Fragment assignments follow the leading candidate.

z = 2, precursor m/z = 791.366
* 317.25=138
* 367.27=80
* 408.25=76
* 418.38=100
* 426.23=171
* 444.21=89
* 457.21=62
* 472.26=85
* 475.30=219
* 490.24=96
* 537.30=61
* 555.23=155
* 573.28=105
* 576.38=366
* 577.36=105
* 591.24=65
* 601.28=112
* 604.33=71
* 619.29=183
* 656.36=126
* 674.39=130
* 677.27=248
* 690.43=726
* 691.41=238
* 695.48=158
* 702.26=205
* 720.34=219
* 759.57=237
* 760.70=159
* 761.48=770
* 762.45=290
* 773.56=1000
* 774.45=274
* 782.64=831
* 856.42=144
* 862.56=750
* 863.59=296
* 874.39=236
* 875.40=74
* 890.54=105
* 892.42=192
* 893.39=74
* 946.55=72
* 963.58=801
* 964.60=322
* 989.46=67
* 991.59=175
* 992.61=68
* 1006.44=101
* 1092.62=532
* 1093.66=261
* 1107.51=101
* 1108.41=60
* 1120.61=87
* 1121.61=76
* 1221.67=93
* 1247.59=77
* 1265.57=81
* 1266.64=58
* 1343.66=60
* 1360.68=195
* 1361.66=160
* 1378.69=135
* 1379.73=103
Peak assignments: 317.25 y3; 418.38 y4; 475.30 y5; 576.38 y6; 690.43 y7; 761.48 y8; 862.56 y9; 963.58 y10; 1092.62 y11; 1221.67 y12; 490.24 b5; 619.29 b6; 720.34 b7; 892.42 b9; 1006.44 b10; 1107.51 b11; 1265.57 b13; 1378.69 b14; 457.21 y5-18; 946.55 y10-17; 472.26 b5-18; 601.28 b6-18; 702.26 b7-18; 874.39 b9-18; 989.46 b10-17; 1247.59 b13-18; 1360.68 b14-18; 591.24 a6; 782.64 parent-18(2+); 577.36 y6 iso1; 691.41 y7 iso1; 762.45 y8 iso1; 863.59 y9 iso1; 893.39 b9 iso1; 964.60 y10 iso1; 1093.66 y11 iso1; 1108.41 b11 iso1; 1266.64 b13 iso1; 1379.73 b14 iso1
Top hit: [Formyl]-SGSTEETTANTGTIGK
Certainty: 0.35
Alternative assignments: S[Formyl]GSTEETTANTGTIGK (prob. 0.25); SGS[Formyl]TEETTANTGTIGK (prob. 0.20); SGST[Formyl]EETTANTGTIGK (prob. 0.10)

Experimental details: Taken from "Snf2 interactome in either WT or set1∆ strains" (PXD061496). Sample: Saccharomyces cerevisiae. Conditions of this sample: material: Snf2-GFP affinity purification; extract: GFP nanobody pull-down, in-gel trypsin digest. Proteolysis: trypsin. The peptides were measured on Orbitrap Fusion. Fragments were measured at unit resolution, so match them within 0.5 m/z.